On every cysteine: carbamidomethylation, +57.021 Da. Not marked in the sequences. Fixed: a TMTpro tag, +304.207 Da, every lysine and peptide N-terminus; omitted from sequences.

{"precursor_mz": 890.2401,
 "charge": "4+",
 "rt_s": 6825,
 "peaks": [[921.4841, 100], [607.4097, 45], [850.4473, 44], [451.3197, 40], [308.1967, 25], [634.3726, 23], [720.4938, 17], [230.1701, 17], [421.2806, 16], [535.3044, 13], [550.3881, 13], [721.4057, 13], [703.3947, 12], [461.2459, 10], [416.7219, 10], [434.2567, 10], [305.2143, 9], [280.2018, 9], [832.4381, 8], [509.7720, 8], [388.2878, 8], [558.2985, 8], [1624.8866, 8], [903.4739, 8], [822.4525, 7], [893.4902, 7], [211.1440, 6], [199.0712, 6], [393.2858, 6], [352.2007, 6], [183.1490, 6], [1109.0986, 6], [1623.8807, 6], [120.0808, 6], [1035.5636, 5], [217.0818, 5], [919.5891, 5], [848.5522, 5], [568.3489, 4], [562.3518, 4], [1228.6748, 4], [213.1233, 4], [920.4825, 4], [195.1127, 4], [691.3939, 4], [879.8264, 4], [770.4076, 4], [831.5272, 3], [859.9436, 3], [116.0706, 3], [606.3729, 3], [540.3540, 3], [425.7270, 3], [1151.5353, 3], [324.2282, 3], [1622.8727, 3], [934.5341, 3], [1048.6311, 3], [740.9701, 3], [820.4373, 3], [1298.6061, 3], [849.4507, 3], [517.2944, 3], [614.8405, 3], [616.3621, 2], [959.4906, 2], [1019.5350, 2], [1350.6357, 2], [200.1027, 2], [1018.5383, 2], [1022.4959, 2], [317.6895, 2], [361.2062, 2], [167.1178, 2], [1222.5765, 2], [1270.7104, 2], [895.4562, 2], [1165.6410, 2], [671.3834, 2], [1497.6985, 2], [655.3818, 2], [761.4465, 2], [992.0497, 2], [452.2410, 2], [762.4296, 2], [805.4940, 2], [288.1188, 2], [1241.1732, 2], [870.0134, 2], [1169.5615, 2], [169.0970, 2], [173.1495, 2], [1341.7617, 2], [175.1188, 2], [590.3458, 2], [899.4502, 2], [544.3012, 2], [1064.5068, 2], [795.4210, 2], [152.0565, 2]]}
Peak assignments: y1 451.3197; y2 550.3881; y3 607.4097; y4 720.4938; y5 848.5522; y6 919.5891; y7 1048.6311; y8++ 740.9701; y9++ 805.4940; y10++ 870.0134; y11++ 934.5341; y12++ 992.0497; y13++ 1035.5636; y14++ 1109.0986; y15++ 1165.6410; y17++ 1270.7104; y18+++ 879.8264; b1 434.2567; b2 535.3044; b3 634.3726; b4 721.4057; b5 850.4473; b6 921.4841; b7 1018.5383; b9 1228.6748; b10 1341.7617; y5-NH3 831.5272; b2-H2O 517.2944; b3-H2O 616.3621; b4-H2O 703.3947; b5-H2O 832.4381; b6-H2O 903.4739; a3 606.3729; a5 822.4525; a6 893.4902; internal-PP-CO 167.1178; internal-AP 169.0970; internal-PL-CO 183.1490; internal-PP 195.1127; internal-SE-H2O 199.0712; internal-AQ 200.1027; internal-PL 211.1440; internal-SE 217.0818; internal-SEA 288.1188; internal-PPL 308.1967; internal-PLL 324.2282; internal-PPLL 421.2806; internal-EK 562.3518; internal-PPLLF 568.3489; internal-PPLLFS 655.3818; internal-EEK 691.3939; internal-KEAQ 761.4465; internal-EKEA 762.4296; internal-EEEK 820.4373; F immonium 120.0808; intact tag 305.2143; b7 M+1 1019.5350
Candidate: ETVSEAPPLLFSDEEEKEAQLGVK, probability 99%
Mass error: -0.6 ppm; Matched intensity: 76%; Bonds covered: 22 of 23; Precursor neutral mass: 3556.931 Da; Order taken from the database: P8-L9

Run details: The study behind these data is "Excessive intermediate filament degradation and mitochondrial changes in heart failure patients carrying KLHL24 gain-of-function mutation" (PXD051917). Sample source (organism): Homo sapiens. Cleaved with trypsin. Instrument: Orbitrap Exploris 480, HCD.